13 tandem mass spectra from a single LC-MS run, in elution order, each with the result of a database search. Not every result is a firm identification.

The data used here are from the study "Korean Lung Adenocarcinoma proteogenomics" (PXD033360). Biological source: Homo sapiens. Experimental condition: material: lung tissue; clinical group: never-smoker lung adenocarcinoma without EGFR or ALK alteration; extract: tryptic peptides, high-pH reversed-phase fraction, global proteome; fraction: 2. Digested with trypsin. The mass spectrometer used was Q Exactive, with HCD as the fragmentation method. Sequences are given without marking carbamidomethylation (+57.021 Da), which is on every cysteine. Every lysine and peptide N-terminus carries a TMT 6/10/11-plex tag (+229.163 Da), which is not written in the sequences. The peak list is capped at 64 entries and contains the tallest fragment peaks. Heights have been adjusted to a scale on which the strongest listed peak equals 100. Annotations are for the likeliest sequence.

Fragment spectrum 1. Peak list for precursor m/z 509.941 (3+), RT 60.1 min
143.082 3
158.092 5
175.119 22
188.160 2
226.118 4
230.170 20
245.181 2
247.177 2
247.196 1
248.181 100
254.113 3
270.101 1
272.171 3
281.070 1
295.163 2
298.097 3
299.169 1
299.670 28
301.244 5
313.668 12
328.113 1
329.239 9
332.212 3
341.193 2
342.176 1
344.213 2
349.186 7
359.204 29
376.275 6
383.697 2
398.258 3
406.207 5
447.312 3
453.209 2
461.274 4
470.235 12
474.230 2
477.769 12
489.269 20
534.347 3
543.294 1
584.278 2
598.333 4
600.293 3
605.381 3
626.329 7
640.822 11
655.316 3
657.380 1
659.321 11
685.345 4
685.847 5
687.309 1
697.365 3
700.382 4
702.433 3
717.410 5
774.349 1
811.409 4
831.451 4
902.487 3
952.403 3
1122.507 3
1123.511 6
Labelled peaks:
| m/z | ion |
|---|---|
| 175.119 | y1 +R |
| 329.239 | b1 +V |
| 489.269 | b2 +C |
| 626.329 | b3 +H |
| 313.668 | b3++ |
| 697.365 | b4 +A |
| 349.186 | b4++ |
| 811.409 | b5 +N |
| 406.207 | b5++ |
| 640.822 | b9++ |
| 158.092 | y1-NH3 |
| 301.244 | a1 |
| 461.274 | a2 |
| 598.333 | a3 |
| 470.235 | int. PSER |
| 230.170 | intact tag |
Peptide matches:
#1 VCHANPSERAR picked at isotope +2 - fairly high, 90%
Elemental formula: C59[13C]4H105N22[15N]O19S; Protein: Coatomer subunit beta (COPB1, P53618); Taxon: Homo sapiens; Order not shown by the fragments: P6-R9

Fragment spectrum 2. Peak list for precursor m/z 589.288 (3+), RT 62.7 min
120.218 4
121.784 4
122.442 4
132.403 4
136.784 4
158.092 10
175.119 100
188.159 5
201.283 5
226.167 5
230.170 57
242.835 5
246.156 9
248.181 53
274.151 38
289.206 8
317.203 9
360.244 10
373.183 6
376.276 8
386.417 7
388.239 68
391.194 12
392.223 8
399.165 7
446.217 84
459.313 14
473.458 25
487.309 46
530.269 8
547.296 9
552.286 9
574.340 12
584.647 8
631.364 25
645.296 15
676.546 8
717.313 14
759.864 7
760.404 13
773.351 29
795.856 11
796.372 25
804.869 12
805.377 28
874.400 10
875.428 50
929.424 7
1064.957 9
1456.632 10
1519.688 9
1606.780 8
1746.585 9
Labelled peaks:
| m/z | ion |
|---|---|
| 175.119 | y1 +R |
| 391.194 | y3 +TD |
| 547.296 | y4 +R |
| 274.151 | y4++ |
| 446.217 | y7++ +TQD |
| 317.203 | b1 +S |
| 388.239 | b2 +A |
| 487.309 | b3 +V |
| 574.340 | b4 +S |
| 631.364 | b5 +G |
| 760.404 | b6 +E |
| 875.428 | b7 +D |
| 796.372 | b13++ |
| 158.092 | y1-NH3 |
| 373.183 | y3-H2O |
| 530.269 | y4-NH3 |
| 645.296 | y5-NH3 |
| 773.351 | y6-NH3 |
| 874.400 | y7-NH3 |
| 289.206 | a1 |
| 360.244 | a2 |
| 459.313 | a3 |
| 230.170 | intact tag |
Peptide matches:
#1 SAVSGEDTQDRTDR - high, 99%
Elemental formula: C66[13C]4H117N22[15N]O30; Protein: Eukaryotic translation initiation factor 3 subunit A (EIF3A, Q14152); Taxon: Homo sapiens; Cleavage: one end was not made by the enzyme; Order not shown by the fragments: T8-D10, T12-D13

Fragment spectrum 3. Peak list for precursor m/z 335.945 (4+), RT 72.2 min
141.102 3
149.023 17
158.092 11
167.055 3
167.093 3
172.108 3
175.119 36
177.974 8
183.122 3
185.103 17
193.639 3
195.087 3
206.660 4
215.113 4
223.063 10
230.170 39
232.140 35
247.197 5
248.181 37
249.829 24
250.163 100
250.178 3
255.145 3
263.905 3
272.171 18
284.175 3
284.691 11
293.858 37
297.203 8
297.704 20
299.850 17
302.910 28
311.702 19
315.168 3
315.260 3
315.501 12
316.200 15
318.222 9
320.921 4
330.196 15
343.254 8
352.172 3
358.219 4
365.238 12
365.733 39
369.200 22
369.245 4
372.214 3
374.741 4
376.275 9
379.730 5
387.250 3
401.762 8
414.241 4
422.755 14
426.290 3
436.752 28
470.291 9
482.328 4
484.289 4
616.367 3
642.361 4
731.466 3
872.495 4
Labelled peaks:
| m/z | ion |
|---|---|
| 175.119 | y1 +R |
| 232.140 | y2 +G |
| 369.200 | y3 +H |
| 185.103 | y3++ |
| 193.639 | b1++ +R |
| 250.178 | b2++ +I |
| 330.196 | b3++ +C |
| 379.730 | b4++ +V |
| 872.495 | b5 +N |
| 436.752 | b5++ |
| 158.092 | y1-NH3 |
| 215.113 | y2-NH3 |
| 352.172 | y3-NH3 |
| 482.328 | b2-NH3 |
| 642.361 | b3-NH3 |
| 230.170 | intact tag |
Peptide matches:
#1 RICVNVHGR picked at isotope +1 - high, 99%
Elemental formula: C53[13C]4H99N20[15N]O14S; Protein: Kinesin-like protein KIF13B (KIF13B, Q9NQT8); Taxon: Homo sapiens; Order not shown by the fragments: none

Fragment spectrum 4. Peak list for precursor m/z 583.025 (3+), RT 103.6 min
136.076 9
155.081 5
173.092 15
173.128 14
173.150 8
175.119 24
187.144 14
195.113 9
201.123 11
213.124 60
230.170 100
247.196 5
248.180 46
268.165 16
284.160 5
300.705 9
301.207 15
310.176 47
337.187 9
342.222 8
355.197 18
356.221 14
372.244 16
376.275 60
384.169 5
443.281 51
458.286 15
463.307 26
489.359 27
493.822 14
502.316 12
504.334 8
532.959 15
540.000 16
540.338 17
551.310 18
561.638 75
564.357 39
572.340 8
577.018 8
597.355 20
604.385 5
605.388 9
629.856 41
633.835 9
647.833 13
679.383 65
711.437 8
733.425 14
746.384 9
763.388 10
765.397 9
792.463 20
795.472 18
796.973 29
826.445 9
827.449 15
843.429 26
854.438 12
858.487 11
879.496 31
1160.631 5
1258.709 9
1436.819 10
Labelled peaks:
| m/z | ion |
|---|---|
| 376.275 | y1 +K |
| 489.359 | y2 +I |
| 604.385 | y3 +D |
| 733.425 | y4 +E |
| 1160.631 | y9 |
| 458.286 | b5++ |
| 572.340 | b7++ +VE |
| 1258.709 | b8 +D |
| 629.856 | b8++ |
| 577.018 | precursor-H2O+++ |
| 230.170 | intact tag |
Peptide matches:
#1 KGPSSVEDIK - fairly high, 85%
#2 none of these - very low, 15%
Elemental formula: C69[13C]12H138N15[15N]3O23; Protein: Nucleophosmin (NPM1, P06748); Taxon: Homo sapiens; Cleavage: one end was not made by the enzyme; Order not shown by the fragments: G2-S5

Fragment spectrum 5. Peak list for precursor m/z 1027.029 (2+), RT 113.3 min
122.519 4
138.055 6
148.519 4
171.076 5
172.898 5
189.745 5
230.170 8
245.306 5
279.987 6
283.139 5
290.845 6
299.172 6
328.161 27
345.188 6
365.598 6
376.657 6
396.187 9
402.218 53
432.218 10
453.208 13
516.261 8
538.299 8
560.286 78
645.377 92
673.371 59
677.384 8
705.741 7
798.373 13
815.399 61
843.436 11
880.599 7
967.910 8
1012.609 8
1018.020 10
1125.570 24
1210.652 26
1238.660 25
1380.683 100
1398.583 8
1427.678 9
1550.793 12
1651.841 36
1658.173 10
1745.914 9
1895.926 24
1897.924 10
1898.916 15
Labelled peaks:
| m/z | ion |
|---|---|
| 345.188 | y3 +P[Oxidation]GR |
| 432.218 | y4 +S |
| 815.399 | y9 |
| 1380.683 | y15 |
| 1550.793 | y17 +GL |
| 1651.841 | y18 +T |
| 402.218 | b2 +GD |
| 560.286 | b4 +TG |
| 673.371 | b5 +L |
| 843.436 | b7 +P[Oxidation]G |
| 1125.570 | b10 +PQG |
| 1238.660 | b11 +I |
| 328.161 | y3-NH3 |
| 798.373 | y9-NH3 |
| 645.377 | a5 |
| 1018.020 | precursor-H2O++ |
| 171.076 | int. P[Oxidation]G |
| 283.139 | int. GPQ |
| 299.172 | int. QGI |
| 396.187 | int. P[Oxidation]GPQ |
| 453.208 | int. P[Oxidation]GPQG |
| 230.170 | intact tag |
Peptide matches:
#1 GDTGLP[Oxidation]GPQGIP[Oxidation]GGVGSP[Oxidation]GR - low, 40%
#2 none of these - low, 60%

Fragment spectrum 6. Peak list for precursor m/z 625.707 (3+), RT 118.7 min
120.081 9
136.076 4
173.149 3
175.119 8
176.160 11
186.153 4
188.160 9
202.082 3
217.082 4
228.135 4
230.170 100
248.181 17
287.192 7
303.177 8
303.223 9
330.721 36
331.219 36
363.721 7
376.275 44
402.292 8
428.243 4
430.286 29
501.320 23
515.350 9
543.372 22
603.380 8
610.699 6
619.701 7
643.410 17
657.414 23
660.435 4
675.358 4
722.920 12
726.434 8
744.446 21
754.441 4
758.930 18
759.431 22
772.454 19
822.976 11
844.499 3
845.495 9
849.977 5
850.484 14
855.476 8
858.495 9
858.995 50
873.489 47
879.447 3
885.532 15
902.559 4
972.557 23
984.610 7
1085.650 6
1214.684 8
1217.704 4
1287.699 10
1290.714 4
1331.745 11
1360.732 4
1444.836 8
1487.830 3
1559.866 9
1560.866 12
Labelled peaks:
| m/z | ion |
|---|---|
| 376.275 | y1 +K |
| 660.435 | y3 +QR |
| 330.721 | y3++ |
| 902.559 | y5 +LE |
| 501.320 | y6++ +V |
| 1217.704 | y8 +SE |
| 1331.745 | y9 +N |
| 1444.836 | y10 +L |
| 722.920 | y10++ |
| 772.454 | y11++ +V |
| 331.219 | b1 +T |
| 430.286 | b2 +V |
| 543.372 | b3 +L |
| 657.414 | b4 +N |
| 744.446 | b5 +S |
| 873.489 | b6 +E |
| 972.557 | b7 +V |
| 1085.650 | b8 +L |
| 1214.684 | b9 +E |
| 515.350 | y2-NH3 |
| 643.410 | y3-NH3 |
| 885.532 | y5-NH3 |
| 984.610 | y6-NH3 |
| 726.434 | b5-H2O |
| 855.476 | b6-H2O |
| 303.223 | a1 |
| 402.292 | a2 |
| 845.495 | a6 |
| 619.701 | precursor-NH3+++ |
| 202.082 | int. NS |
| 217.082 | int. SE |
| 228.135 | int. LN |
| 230.170 | intact tag |
Peptide matches:
#1 TVLNSEVLEQRK picked at isotope +1 - high, 99%
Elemental formula: C76[13C]8H146N20[15N]2O25; Protein: Shootin-1 (SHTN1, A0MZ66); Taxon: Homo sapiens; Order not shown by the fragments: Q10-R11

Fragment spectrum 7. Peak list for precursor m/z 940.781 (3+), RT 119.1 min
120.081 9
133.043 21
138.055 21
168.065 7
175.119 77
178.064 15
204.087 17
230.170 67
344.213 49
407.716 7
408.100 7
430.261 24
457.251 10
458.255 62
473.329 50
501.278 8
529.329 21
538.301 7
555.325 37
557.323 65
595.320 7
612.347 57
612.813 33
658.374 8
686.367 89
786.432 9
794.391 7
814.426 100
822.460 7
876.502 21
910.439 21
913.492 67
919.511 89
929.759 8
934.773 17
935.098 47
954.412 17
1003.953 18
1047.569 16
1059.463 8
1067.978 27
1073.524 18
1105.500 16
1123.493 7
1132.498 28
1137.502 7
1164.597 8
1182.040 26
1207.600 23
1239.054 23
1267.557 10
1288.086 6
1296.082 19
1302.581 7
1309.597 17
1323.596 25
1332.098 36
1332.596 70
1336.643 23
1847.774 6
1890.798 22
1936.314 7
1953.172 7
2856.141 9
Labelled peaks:
| m/z | ion |
|---|---|
| 175.119 | y1 +R |
| 555.325 | y5 |
| 612.347 | y6 +G |
| 612.813 | y11++ |
| 794.391 | y14++ +SFE |
| 954.412 | y16++ +CC |
| 1003.953 | y17++ +V |
| 1067.978 | y18++ +Q |
| 1132.498 | y19++ +E |
| 1239.054 | y21++ +NV |
| 344.213 | b1 +N |
| 458.255 | b2 +N |
| 557.323 | b3 +V |
| 686.367 | b4 +E |
| 814.426 | b5 +Q |
| 913.492 | b6 +V |
| 1073.524 | b7 +C |
| 1182.040 | b18++ |
| 1323.596 | b21++ +P[Oxidation]GL |
| 538.301 | y5-NH3 |
| 595.320 | y6-NH3 |
| 822.460 | y8-NH3 |
| 919.511 | y9-NH3 |
| 1047.569 | y10-NH3 |
| 1207.600 | y11-NH3 |
| 1336.643 | y12-NH3 |
| 1890.798 | y16-NH3 |
| 1059.463 | y18-NH3++ |
| 1123.493 | y19-H2O++ |
| 1302.581 | b9-H2O |
| 430.261 | a2 |
| 529.329 | a3 |
| 658.374 | a4 |
| 786.432 | a5 |
| 934.773 | precursor-H2O+++ |
| 935.098 | precursor-NH3+++ |
| 408.100 | int. CCS |
| 120.081 | immonium F |
| 133.043 | immonium C(cam) |
| 230.170 | intact tag |
Peptide matches:
#1 NNVEQVCCSFECQPARGPP[Oxidation]GLR - medium, 65%
#2 none of these - very low, 35%

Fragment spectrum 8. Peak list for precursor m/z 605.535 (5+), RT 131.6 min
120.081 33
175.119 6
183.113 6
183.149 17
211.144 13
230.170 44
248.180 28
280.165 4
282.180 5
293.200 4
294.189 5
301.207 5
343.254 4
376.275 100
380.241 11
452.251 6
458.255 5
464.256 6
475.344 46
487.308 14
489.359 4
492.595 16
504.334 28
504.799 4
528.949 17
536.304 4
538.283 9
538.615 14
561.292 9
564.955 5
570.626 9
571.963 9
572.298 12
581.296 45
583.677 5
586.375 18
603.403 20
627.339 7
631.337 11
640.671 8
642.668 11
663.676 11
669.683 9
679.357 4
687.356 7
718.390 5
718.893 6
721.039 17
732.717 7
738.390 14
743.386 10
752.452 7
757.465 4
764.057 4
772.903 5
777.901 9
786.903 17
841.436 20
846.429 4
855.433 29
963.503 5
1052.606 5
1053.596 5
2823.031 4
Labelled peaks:
| m/z | ion |
|---|---|
| 376.275 | y1 +K |
| 475.344 | y2 +V |
| 603.403 | y3 +Q |
| 301.207 | b1 +A |
| 679.357 | b10++ |
| 743.386 | b11++ +Q |
| 786.903 | b12++ +S |
| 855.433 | b13++ +H |
| 570.626 | b13+++ |
| 640.671 | b15+++ +PL |
| 669.683 | b16+++ +S |
| 586.375 | y3-NH3 |
| 777.901 | b12-H2O++ |
| 846.429 | b13-H2O++ |
| 230.170 | intact tag |
Peptide matches:
#1 ALCAEADRLQQSHPLSATQIQVK picked at isotope +1 - fairly high, 85%
#2 none of these - very low, 15%
Elemental formula: C124[13C]8H222N36[15N]2O40S; Protein: Spectrin alpha chain, non-erythrocytic 1 (SPTAN1, Q13813); Taxon: Homo sapiens; Order not shown by the fragments: L2-Q10, P14-L15, A17-I20

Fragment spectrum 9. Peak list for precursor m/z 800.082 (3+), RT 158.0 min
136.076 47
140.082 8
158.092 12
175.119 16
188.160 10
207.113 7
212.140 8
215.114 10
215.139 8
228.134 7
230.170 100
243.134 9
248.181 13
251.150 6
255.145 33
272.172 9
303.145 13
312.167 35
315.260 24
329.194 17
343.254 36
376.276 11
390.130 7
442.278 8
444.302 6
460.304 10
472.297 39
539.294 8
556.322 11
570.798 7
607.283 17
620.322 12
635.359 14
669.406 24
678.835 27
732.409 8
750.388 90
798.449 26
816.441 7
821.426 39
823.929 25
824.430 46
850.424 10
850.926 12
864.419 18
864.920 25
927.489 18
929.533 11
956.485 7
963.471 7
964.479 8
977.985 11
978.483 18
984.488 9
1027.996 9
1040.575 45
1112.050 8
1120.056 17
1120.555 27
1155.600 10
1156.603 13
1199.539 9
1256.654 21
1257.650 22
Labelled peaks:
| m/z | ion |
|---|---|
| 175.119 | y1 +R |
| 272.172 | y2 +P |
| 329.194 | y3 +G |
| 442.278 | y4 +L |
| 556.322 | y5 +N |
| 669.406 | y6 +L |
| 798.449 | y7 +E |
| 927.489 | y8 +E |
| 1040.575 | y9 +L |
| 1155.600 | y10 +D |
| 1256.654 | y11 +T |
| 823.929 | y14++ +AYR |
| 343.254 | b1 +I |
| 472.297 | b2 +E |
| 635.359 | b3 +Y |
| 750.388 | b4 +D |
| 821.426 | b5 +A |
| 984.488 | b6 +Y |
| 570.798 | b7++ +R |
| 678.835 | b9++ +TD |
| 864.419 | b12++ +LEE |
| 977.985 | b14++ +LN |
| 158.092 | y1-NH3 |
| 255.145 | y2-NH3 |
| 312.167 | y3-NH3 |
| 539.294 | y5-NH3 |
| 315.260 | a1 |
| 444.302 | a2 |
| 215.139 | int. LE-CO |
| 228.134 | int. LN |
| 243.134 | int. LE |
| 136.076 | immonium Y |
| 230.170 | intact tag |
| 824.430 | y14++ isotope |
| 864.920 | b12++ isotope |
| 978.483 | b14++ isotope |
| 1156.603 | y10 isotope |
| 1257.650 | y11 isotope |
Peptide matches:
#1 IEYDAYRTDLEELNLGPR picked at isotope +2 - high, 99%
Elemental formula: C103[13C]4H167N26[15N]O35; Protein: Arfaptin-1 (ARFIP1, P53367); Taxon: Homo sapiens; Order not shown by the fragments: none

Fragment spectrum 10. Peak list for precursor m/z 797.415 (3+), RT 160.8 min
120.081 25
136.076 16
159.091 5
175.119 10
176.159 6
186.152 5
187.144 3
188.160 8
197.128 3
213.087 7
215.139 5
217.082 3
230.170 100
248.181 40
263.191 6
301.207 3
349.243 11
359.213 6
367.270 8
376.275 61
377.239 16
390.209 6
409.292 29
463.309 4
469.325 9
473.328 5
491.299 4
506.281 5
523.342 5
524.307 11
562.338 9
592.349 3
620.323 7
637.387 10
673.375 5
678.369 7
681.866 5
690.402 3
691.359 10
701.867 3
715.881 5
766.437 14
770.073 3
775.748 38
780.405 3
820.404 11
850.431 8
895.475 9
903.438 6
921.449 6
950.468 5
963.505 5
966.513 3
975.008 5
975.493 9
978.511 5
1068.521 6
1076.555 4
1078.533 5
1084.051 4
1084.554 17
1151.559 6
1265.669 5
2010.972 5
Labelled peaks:
| m/z | ion |
|---|---|
| 376.275 | y1 +K |
| 491.299 | y2 +D |
| 562.338 | y3 +A |
| 690.402 | y4 +Q |
| 850.431 | y5 +C |
| 963.505 | y6 +L |
| 1078.533 | y7 +D |
| 377.239 | b1 +F |
| 524.307 | b2 +F |
| 637.387 | b3 +I |
| 766.437 | b4 +E |
| 895.475 | b5 +E |
| 673.375 | y4-NH3 |
| 978.511 | b6-CH4SO |
| 349.243 | a1 |
| 775.748 | precursor-CH4SO+++ |
| 120.081 | immonium F |
| 230.170 | intact tag |
Peptide matches:
#1 FFIEEM[Oxidation]IRDLCQADK picked at isotope +1 - high, 99%
Elemental formula: C100[13C]8H171N23[15N]2O31S2; Protein: UDP-glucose 4-epimerase (GALE, Q14376); Taxon: Homo sapiens; Order not shown by the fragments: M6-R8

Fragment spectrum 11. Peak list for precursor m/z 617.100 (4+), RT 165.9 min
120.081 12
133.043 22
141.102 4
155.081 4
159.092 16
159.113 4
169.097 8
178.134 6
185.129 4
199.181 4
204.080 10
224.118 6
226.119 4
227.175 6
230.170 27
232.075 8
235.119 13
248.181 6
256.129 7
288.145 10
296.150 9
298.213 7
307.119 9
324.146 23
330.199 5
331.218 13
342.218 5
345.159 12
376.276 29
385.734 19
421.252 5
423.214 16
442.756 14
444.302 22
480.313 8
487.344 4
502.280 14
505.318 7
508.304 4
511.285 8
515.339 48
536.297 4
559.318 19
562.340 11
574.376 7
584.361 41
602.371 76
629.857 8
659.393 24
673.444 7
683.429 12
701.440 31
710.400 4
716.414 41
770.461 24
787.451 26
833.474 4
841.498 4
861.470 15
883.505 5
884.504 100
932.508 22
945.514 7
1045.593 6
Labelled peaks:
| m/z | ion |
|---|---|
| 376.276 | y1 +K |
| 505.318 | y2 +E |
| 562.340 | y3 +G |
| 659.393 | y4 +P |
| 330.199 | y4++ |
| 716.414 | y5 +G |
| 787.451 | y6 +A |
| 884.504 | y7 +P |
| 442.756 | y7++ |
| 511.285 | y8++ +H |
| 710.400 | y11++ +LVW |
| 331.218 | b1 +T |
| 444.302 | b2 +L |
| 515.339 | b3 +A |
| 602.371 | b4 +S |
| 701.440 | b5 +V |
| 861.470 | b6 +C |
| 932.508 | b7 +A |
| 1045.593 | b8 +L |
| 502.280 | y8-H2O++ |
| 584.361 | b4-H2O |
| 683.429 | b5-H2O |
| 487.344 | a3 |
| 574.376 | a4 |
| 673.444 | a5 |
| 833.474 | a6 |
| 141.102 | int. PA-CO |
| 155.081 | int. GP |
| 169.097 | int. PA |
| 185.129 | int. LA |
| 199.181 | int. LL-CO |
| 204.080 | int. CA-CO |
| 226.119 | int. PAG |
| 227.175 | int. LL |
| 232.075 | int. CA |
| 235.119 | int. HP |
| 296.150 | int. WH-CO |
| 298.213 | int. ALL |
| 324.146 | int. WH |
| 345.159 | int. CAL |
| 423.214 | int. VWH |
| 536.297 | int. LVWH |
| 133.043 | immonium C(cam) |
| 159.092 | immonium W |
| 230.170 | intact tag |
Peptide matches:
#1 TLASVCALLVWHPAGPGEK picked at isotope +1 - high, 99%
Elemental formula: C107[13C]8H184N26[15N]2O29S; Protein: Microtubule-associated protein 1S (MAP1S, Q66K74); Taxon: Homo sapiens; Order not shown by the fragments: L9-W11

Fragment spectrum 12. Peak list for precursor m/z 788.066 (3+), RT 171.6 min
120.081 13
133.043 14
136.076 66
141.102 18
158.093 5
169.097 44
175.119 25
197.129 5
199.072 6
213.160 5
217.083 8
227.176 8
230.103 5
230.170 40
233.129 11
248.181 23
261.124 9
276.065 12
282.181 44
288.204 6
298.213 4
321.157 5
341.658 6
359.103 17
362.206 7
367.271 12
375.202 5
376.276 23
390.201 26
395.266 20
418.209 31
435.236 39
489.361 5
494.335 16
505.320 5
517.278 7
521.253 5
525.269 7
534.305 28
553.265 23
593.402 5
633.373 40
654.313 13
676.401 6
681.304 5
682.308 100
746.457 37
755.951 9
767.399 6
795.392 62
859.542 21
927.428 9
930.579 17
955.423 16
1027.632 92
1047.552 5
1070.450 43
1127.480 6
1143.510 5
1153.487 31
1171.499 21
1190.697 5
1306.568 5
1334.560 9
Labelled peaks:
| m/z | ion |
|---|---|
| 175.119 | y1 +R |
| 435.236 | y3 +PY |
| 534.305 | y4 +V |
| 633.373 | y5 +V |
| 746.457 | y6 +L |
| 859.542 | y7 +L |
| 930.579 | y8 +A |
| 1027.632 | y9 +P |
| 1190.697 | y10 +Y |
| 390.201 | b1 +C |
| 553.265 | b2 +Y |
| 682.308 | b3 +E |
| 795.392 | b4 +L |
| 955.423 | b5 +C |
| 1070.450 | b6 +D |
| 1171.499 | b7 +T |
| 1334.560 | b8 +Y |
| 158.093 | y1-NH3 |
| 321.157 | y2-NH3 |
| 418.209 | y3-NH3 |
| 517.278 | y4-NH3 |
| 1153.487 | b7-H2O |
| 362.206 | a1 |
| 525.269 | a2 |
| 654.313 | a3 |
| 767.399 | a4 |
| 927.428 | a5 |
| 1143.510 | a7 |
| 1306.568 | a8 |
| 141.102 | int. PA-CO |
| 169.097 | int. PA |
| 197.129 | int. VP |
| 199.072 | int. DT-H2O |
| 213.160 | int. LV |
| 217.083 | int. DT |
| 227.176 | int. LL |
| 233.129 | int. YP-CO |
| 261.124 | int. YP |
| 276.065 | int. CD |
| 282.181 | int. PAL |
| 298.213 | int. ALL |
| 395.266 | int. PALL |
| 494.335 | int. PALLV |
| 593.402 | int. PALLVV |
| 133.043 | immonium C(cam) |
| 136.076 | immonium Y |
| 230.170 | intact tag |
Peptide matches:
#1 CYELCDTYPALLVVPYR picked at isotope +1 - high, 99%
Elemental formula: C105[13C]4H166N23[15N]O30S2; Protein: Myotubularin (MTM1, Q13496); Taxon: Homo sapiens; Order not shown by the fragments: P15-Y16

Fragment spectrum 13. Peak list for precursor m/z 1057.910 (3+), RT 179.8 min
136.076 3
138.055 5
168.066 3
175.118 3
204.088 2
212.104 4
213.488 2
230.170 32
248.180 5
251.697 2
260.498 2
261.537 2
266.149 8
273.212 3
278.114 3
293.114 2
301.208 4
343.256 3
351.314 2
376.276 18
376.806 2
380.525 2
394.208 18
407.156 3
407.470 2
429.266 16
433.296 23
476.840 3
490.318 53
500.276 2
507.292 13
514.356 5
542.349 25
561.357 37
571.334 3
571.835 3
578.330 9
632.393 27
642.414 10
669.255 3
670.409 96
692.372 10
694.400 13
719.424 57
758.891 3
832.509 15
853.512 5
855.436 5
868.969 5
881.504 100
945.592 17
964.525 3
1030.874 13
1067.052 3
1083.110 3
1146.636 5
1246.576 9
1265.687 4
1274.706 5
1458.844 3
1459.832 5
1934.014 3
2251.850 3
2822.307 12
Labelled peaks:
| m/z | ion |
|---|---|
| 376.276 | y1 +K |
| 433.296 | y2 +G |
| 490.318 | y3 +G |
| 561.357 | y4 +A |
| 632.393 | y5 +A |
| 719.424 | y6 +S |
| 832.509 | y7 +I |
| 945.592 | y8 +L |
| 301.208 | b1 +A |
| 429.266 | b2 +Q |
| 542.349 | b3 +L |
| 670.409 | b4 +Q |
| 881.504 | b6 +PN |
| 1274.706 | b10 |
| 571.835 | y10-NH3++ |
| 273.212 | a1 |
| 514.356 | a3 |
| 642.414 | a4 |
| 853.512 | a6 |
| 212.104 | int. PN |
| 266.149 | int. PPA |
| 293.114 | int. YE |
| 394.208 | int. PPAQ |
| 507.292 | int. PPAQL |
| 578.330 | int. PPAQLA |
| 136.076 | immonium Y |
| 230.170 | intact tag |
Peptide matches:
#1 AQLQPNPPAQLAN[Deamidated]YEFDVLISAAGGK - medium, 70%
#2 AQLQPNPPAQLANYEFDVLISAAGGK picked at isotope +1 - very low, 20%
The extra dalton could be deamidation or an isotope peak.
Protein: [F-actin]-monooxygenase MICAL1 (MICAL1, Q8TDZ2); Taxon: Homo sapiens